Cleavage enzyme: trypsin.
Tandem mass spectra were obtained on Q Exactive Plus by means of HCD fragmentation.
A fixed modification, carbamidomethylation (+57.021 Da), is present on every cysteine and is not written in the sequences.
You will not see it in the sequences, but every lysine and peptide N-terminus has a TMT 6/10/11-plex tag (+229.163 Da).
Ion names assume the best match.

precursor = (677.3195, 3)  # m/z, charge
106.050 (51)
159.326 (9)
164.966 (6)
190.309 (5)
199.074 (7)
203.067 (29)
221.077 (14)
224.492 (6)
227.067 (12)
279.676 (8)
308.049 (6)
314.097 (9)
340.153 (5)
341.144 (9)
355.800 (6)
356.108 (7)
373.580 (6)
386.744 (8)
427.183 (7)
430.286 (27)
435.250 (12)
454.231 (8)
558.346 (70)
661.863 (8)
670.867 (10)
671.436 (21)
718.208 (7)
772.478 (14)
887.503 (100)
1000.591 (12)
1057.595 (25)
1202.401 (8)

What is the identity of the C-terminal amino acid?
Residue: serine (S).

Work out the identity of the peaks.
[(106.050, "y1"), (203.067, "y2-H2O"), (221.077, "y2"), (430.286, "b2"), (558.346, "b3"), (671.436, "b4"), (772.478, "b5"), (887.503, "b6"), (1000.591, "b7")]

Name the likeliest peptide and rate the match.
TVQLTDLGVS(+79.97)DLEEDS
Estimated probability: 99%
Also possible: -

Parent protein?
ATP-dependent RNA helicase DDX55 (Ddx55, Q6ZPL9), residues 585 to 600.

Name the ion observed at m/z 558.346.
m/z 558.346: b3, the first 3 residues (TVQ), charge 1+.